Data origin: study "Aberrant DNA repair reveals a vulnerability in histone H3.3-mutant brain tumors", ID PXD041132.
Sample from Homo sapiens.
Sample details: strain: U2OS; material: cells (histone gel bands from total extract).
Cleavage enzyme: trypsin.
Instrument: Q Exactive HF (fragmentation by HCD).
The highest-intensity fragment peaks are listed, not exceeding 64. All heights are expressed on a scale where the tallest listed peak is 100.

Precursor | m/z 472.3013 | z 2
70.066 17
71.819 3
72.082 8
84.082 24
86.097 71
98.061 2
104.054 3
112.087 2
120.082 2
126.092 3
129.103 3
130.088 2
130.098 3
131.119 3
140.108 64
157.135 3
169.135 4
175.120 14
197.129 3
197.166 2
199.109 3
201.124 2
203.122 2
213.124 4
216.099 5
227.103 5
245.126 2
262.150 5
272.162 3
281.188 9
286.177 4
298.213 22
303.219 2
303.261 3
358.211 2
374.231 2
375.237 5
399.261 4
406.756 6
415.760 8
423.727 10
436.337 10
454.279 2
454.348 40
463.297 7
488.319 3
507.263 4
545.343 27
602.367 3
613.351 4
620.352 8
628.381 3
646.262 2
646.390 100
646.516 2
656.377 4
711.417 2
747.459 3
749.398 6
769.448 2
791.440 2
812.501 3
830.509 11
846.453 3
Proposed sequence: LK(prop)TGLLSR (very likely, 90%)
Modifications: propionylation on K2
Theoretical neutral mass: 942.5862 Da
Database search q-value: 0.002
Protein: Protein SLX4IP (SLX4IP, Q5VYV7)
Protein positions: 263-270
Measured neutral mass: 942.588 Da
Order not fixed by the main ion series: none
Annotation: y1 = 175.120, y2 = 262.150, y3 = 375.237, y4 = 488.319, y5 = 545.343, y6 = 646.390, y7 = 830.509, y7²⁺ = 415.760, b2 = 298.213, b3 = 399.261, y2-NH3 = 245.126, y3-NH3 = 358.211, y6-H2O = 628.381, y7-H2O = 812.501, y7-H2O²⁺ = 406.756, b2-NH3 = 281.188, precursor-H2O²⁺ = 463.297, int(LS) = 201.124, int(TGL) = 272.162, int(K(prop)T) = 286.177, imm L/I = 86.097, imm R-NH3 = 112.087